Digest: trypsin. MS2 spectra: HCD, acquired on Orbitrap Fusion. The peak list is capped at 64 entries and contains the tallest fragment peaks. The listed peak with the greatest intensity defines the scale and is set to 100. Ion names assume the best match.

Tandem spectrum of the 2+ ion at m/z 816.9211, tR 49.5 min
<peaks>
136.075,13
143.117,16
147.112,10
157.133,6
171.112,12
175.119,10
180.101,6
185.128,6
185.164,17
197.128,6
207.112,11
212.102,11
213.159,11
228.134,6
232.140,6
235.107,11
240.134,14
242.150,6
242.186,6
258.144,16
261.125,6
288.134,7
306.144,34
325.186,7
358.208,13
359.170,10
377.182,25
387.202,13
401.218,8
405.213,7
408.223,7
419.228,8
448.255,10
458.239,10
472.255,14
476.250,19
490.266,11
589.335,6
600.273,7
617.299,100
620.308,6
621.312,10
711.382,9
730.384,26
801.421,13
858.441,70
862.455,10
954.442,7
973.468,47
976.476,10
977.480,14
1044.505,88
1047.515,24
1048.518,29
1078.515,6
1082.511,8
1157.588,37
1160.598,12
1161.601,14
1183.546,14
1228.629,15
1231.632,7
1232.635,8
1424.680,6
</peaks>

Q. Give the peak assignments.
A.
143.117,a2
157.133,int AI-CO
171.112,b2
175.119,y1
185.128,int AI
207.112,int SF-CO
232.140,y2
235.107,int SF
240.134,b3-H2O
242.150,int GAL
258.144,b3
288.134,int SFA-H2O
306.144,int SFA
387.202,b4-H2O
401.218,y8^2
405.213,b4
419.228,int SFAI
448.255,a5
458.239,b5-H2O
476.250,b5
589.335,b6
600.273,y6-NH3
617.299,y6
730.384,y7
801.421,y8
858.441,y9
973.468,y10
1044.505,y11
1157.588,y12
1228.629,y13

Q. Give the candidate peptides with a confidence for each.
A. AVSFAIADGALPSNSGR (firm, 99%)